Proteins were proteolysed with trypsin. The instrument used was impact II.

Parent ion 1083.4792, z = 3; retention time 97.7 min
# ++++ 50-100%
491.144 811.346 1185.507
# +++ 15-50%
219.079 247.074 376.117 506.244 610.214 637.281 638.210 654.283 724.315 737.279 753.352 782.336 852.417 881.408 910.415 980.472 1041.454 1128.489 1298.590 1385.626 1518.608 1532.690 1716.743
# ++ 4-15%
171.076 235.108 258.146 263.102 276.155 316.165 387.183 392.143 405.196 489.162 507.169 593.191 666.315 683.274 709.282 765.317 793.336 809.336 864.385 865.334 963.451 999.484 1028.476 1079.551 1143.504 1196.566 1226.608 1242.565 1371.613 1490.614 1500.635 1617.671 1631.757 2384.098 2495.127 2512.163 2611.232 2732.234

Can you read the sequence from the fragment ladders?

A neutral mass of 3247.416 Da follows from the precursor at m/z 1083.4792 with charge 3+.

y-ion series, C-terminus onward, starting at 19.018 (water plus a proton):
y2 276.155: +257.137 = perhaps E + K, or R + T (order unknown)
y3 405.196: +129.041 = E
y4 506.244: +101.048 = T
y5 637.281: +131.037 = M
y6 724.315: +87.034 = S
y7 811.346: +87.031 = S
y8 910.415: +99.069 = V
y9 1041.454: +131.039 = M
y10 1128.489: +87.035 = S
y11 1185.507: +57.018 = G
y12 1298.590: +113.083 = L/I
y13 1385.626: +87.036 = S
y14 1532.690: +147.064 = F
y15 1631.757: +99.067 = V
y ion 2384.098: +752.341 = an open gap
y ion 2512.163: +128.065 = Q
y ion 2611.232: +99.069 = V
From the final y ion to the whole peptide (MH+): 637.19 = an open gap

Beginning at a proton (1.007), read the b ions from the N-terminus:
b2 247.074: +246.067 = perhaps D + M (order unknown)
b3 376.117: +129.043 = E
b4 491.144: +115.027 = D
b5 638.210: +147.066 = F
b6 737.279: +99.069 = V
b7 865.334: +128.055 = Q
b ion 1518.608: +653.274 = an open gap
b ion 1617.671: +99.063 = V
b ion 1716.743: +99.072 = V

Result: [gap 246.067]EDFVQ[gap 653.274]VVFSLGSMVSSMTE[gap 257.137], incomplete where a mass is shown. Any L could be I.

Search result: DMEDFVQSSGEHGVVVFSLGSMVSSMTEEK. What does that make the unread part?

246.067: DM, 246.067 by calculation
653.274: SSGEHGV, 653.277 by calculation
257.137: EK, 257.138 by calculation
The whole peptide comes to 3247.436 Da, against 3247.416 measured.

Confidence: 99%
Interpreted peaks: y11 = 1185.507, y7 = 811.346, b4 = 491.144, a2 = 219.079, b5 = 638.210, y8 = 910.415, y10 = 1128.489, y13 = 1385.626, y6 = 724.315, b6 = 737.279, b2 = 247.074, y9 = 1041.454, b14 = 1518.608, y4 = 506.244, y14 = 1532.690, y12 = 1298.590, b3 = 376.117, a5 = 610.214, y5 = 637.281, b16 = 1716.743, b15 = 1617.671, y24 = 2512.163, y23 = 2384.098, y3 = 405.196, y24-NH3 = 2495.127, b15 2+ = 809.336, internal-EDF = 392.143, y2 = 276.155, a14 = 1490.614, y2-H2O = 258.146, y3-H2O = 387.183, y25 = 2611.232, a6 = 709.282, b7 = 865.334, y15 = 1631.757, y7-H2O = 793.336, internal-FS = 235.108, internal-DF = 263.102